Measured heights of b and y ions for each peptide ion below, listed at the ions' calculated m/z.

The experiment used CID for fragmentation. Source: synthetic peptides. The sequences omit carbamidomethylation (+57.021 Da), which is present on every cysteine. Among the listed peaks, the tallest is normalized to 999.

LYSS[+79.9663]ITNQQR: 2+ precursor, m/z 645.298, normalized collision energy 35
peak(277.155, 490) b2
peak(303.178, 460) y2
peak(364.187, 210) b3
peak(380.209, 40) y6++
peak(431.236, 599) y3
peak(507.224, 390) y8++
peak(531.185, 50) b4
peak(545.279, 889) y4
peak(588.756, 999) y9++
peak(745.317, 30) b6
peak(759.411, 190) y6
peak(859.360, 190) b7
peak(926.409, 320) y7
peak(987.418, 20) b8
peak(1013.441, 799) y8
peak(1115.477, 120) b9
peak(1176.505, 10) y9

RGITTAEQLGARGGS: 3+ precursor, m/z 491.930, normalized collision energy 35
peak(220.093, 20) y3
peak(252.630, 20) y6++
peak(300.677, 60) b6++
peak(309.172, 70) y7++
peak(327.214, 20) b3
peak(365.198, 160) b7++
peak(373.201, 80) y8++
peak(376.194, 60) y4
peak(428.262, 50) b4
peak(429.227, 430) b8++
peak(437.723, 40) y9++
peak(447.231, 160) y5
peak(473.241, 669) y10++
peak(485.769, 400) b9++
peak(504.252, 999) y6
peak(514.280, 180) b10++
peak(529.309, 40) b5
peak(549.799, 100) b11++
peak(600.346, 130) b6
peak(617.337, 140) y7
peak(627.849, 230) b12++
peak(656.360, 80) b13++
peak(684.871, 270) b14++
peak(729.389, 90) b7
peak(745.395, 20) y8
peak(857.448, 310) b8
peak(970.532, 10) b9

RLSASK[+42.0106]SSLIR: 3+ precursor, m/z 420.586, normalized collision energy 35
peak(175.119, 120) y1
peak(201.147, 20) y3++
peak(244.663, 90) y4++
peak(258.150, 40) b5++
peak(270.192, 30) b2
peak(288.203, 440) y2
peak(343.203, 360) b6++
peak(357.224, 10) b3
peak(373.232, 140) y6++
peak(386.719, 649) b7++
peak(401.287, 340) y3
peak(428.262, 160) b4
peak(430.235, 70) b8++
peak(486.777, 230) b9++
peak(488.319, 509) y4
peak(515.294, 210) b5
peak(543.319, 250) b10++
peak(575.351, 999) y5
peak(685.399, 180) b6
peak(772.431, 60) b7

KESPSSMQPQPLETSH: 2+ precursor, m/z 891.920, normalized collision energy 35
peak(344.156, 110) y3
peak(345.177, 40) b3
peak(442.230, 10) b4
peak(454.727, 60) y8++
peak(473.199, 90) y4
peak(529.262, 30) b5
peak(586.283, 20) y5
peak(616.294, 20) b6
peak(655.824, 10) b12++
peak(671.309, 10) y12++
peak(683.336, 799) y6
peak(719.835, 60) y13++
peak(720.345, 40) b13++
peak(747.334, 220) b7
peak(763.351, 140) y14++
peak(770.869, 30) b14++
peak(811.394, 10) y7
peak(814.385, 30) b15++
peak(827.872, 50) y15++
peak(875.393, 679) b8
peak(908.447, 999) y8
peak(972.445, 40) b9
peak(1036.506, 30) y9
peak(1100.504, 649) b10
peak(1167.546, 90) y10
peak(1197.557, 10) b11
peak(1254.578, 90) y11
peak(1310.641, 170) b12
peak(1341.610, 20) y12
peak(1438.663, 180) y13
peak(1439.683, 340) b13
peak(1525.695, 90) y14
peak(1540.731, 140) b14
peak(1627.763, 190) b15
peak(1654.738, 20) y15

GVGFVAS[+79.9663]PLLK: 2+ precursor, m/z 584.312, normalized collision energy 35
peak(214.119, 70) b3
peak(260.197, 50) y2
peak(361.187, 400) b4
peak(373.281, 10) y3
peak(404.222, 70) y7++
peak(460.255, 500) b5
peak(470.334, 250) y4
peak(477.757, 100) y8++
peak(506.267, 300) y9++
peak(531.293, 330) b6
peak(555.802, 370) y10++
peak(637.332, 330) y5
peak(698.291, 50) b7
peak(708.369, 999) y6
peak(795.344, 30) b8
peak(807.438, 839) y7
peak(908.428, 40) b9
peak(954.506, 80) y8
peak(1011.527, 260) y9
peak(1021.512, 90) b10

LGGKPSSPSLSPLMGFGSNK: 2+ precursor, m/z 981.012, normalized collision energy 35
peak(348.188, 10) y3
peak(356.229, 80) b4
peak(405.209, 60) y4
peak(453.282, 20) b5
peak(540.314, 60) b6
peak(552.278, 60) y5
peak(554.803, 10) b12++
peak(575.800, 10) y11++
peak(609.299, 240) y6
peak(611.346, 10) b13++
peak(627.346, 230) b7
peak(667.842, 20) y13++
peak(705.376, 40) b15++
peak(711.358, 20) y14++
peak(724.399, 30) b8
peak(740.340, 140) y7
peak(754.874, 30) y15++
peak(803.401, 170) y16++
peak(807.421, 20) b17++
peak(811.431, 110) b9
peak(850.937, 30) b18++
peak(853.424, 40) y8
peak(867.448, 160) y17++
peak(895.959, 230) y18++
peak(907.959, 70) b19++
peak(924.515, 320) b10
peak(950.476, 509) y9
peak(1011.547, 250) b11
peak(1037.508, 350) y10
peak(1150.593, 70) y11
peak(1221.684, 100) b13
peak(1237.625, 60) y12
peak(1334.677, 679) y13
peak(1352.724, 200) b14
peak(1409.746, 70) b15
peak(1421.709, 120) y14
peak(1508.741, 60) y15
peak(1556.814, 110) b16
peak(1605.794, 999) y16
peak(1613.836, 20) b17
peak(1700.868, 20) b18

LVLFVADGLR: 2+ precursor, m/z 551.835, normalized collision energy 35
peak(175.119, 30) y1
peak(213.160, 310) b2
peak(288.203, 30) y2
peak(315.682, 10) y6++
peak(326.244, 220) b3
peak(345.224, 120) y3
peak(389.216, 10) y7++
peak(445.758, 519) y8++
peak(460.251, 280) y4
peak(473.312, 290) b4
peak(495.293, 60) y9++
peak(531.289, 699) y5
peak(572.381, 310) b5
peak(630.357, 609) y6
peak(643.418, 190) b6
peak(758.445, 90) b7
peak(777.425, 659) y7
peak(815.466, 30) b8
peak(890.509, 999) y8
peak(928.550, 80) b9
peak(989.578, 20) y9

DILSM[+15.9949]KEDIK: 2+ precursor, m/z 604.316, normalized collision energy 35
peak(229.118, 102) b2
peak(260.197, 579) y2
peak(342.202, 45) b3
peak(375.224, 45) y3
peak(429.234, 11) b4
peak(433.718, 45) y7++
peak(490.260, 375) y8++
peak(504.266, 57) y4
peak(546.802, 238) y9++
peak(576.270, 23) b5
peak(632.361, 57) y5
peak(704.365, 11) b6
peak(779.397, 68) y6
peak(833.407, 114) b7
peak(866.429, 307) y7
peak(948.434, 999) b8
peak(979.513, 136) y8
peak(1061.518, 114) b9

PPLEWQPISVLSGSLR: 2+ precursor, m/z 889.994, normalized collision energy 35
peak(308.197, 30) b3
peak(409.740, 20) y8++
peak(432.257, 20) y4
peak(437.239, 140) b4
peak(519.289, 30) y5
peak(578.838, 10) y11++
peak(623.319, 80) b5
peak(632.373, 60) y6
peak(731.441, 40) y7
peak(751.377, 210) b6
peak(818.473, 120) y8
peak(841.467, 90) y15++
peak(848.430, 20) b7
peak(931.557, 30) y9
peak(961.514, 40) b8
peak(1028.610, 999) y10
peak(1048.546, 20) b9
peak(1147.615, 30) b10
peak(1156.668, 250) y11
peak(1260.699, 20) b11
peak(1342.748, 230) y12
peak(1471.790, 70) y13
peak(1584.874, 30) y14
peak(1681.927, 10) y15

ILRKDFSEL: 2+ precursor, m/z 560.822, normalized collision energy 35
peak(227.175, 70) b2
peak(261.145, 30) y2
peak(348.177, 40) y3
peak(369.687, 20) y6++
peak(383.277, 100) b3
peak(387.237, 60) b6++
peak(430.753, 110) b7++
peak(447.738, 30) y7++
peak(495.245, 769) y4
peak(504.280, 999) y8++
peak(511.371, 90) b4
peak(626.398, 290) b5
peak(738.367, 60) y6
peak(773.467, 250) b6
peak(860.499, 170) b7
peak(894.468, 80) y7
peak(989.541, 60) b8
peak(1007.552, 40) y8

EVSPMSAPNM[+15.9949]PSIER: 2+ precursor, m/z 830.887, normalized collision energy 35
peak(304.162, 20) y2
peak(316.150, 20) b3
peak(480.234, 10) y8++
peak(515.753, 20) y9++
peak(544.244, 20) b5
peak(601.330, 290) y5
peak(631.276, 40) b6
peak(673.316, 659) y12++
peak(702.313, 230) b7
peak(716.832, 509) y13++
peak(748.366, 30) y6
peak(766.366, 10) y14++
peak(799.365, 80) b8
peak(862.409, 20) y7
peak(959.461, 999) y8
peak(1030.499, 220) y9
peak(1060.444, 110) b10
peak(1117.531, 180) y10
peak(1248.571, 10) y11
peak(1345.624, 60) y12
peak(1357.613, 20) b13
peak(1432.656, 20) y13
peak(1486.655, 20) b14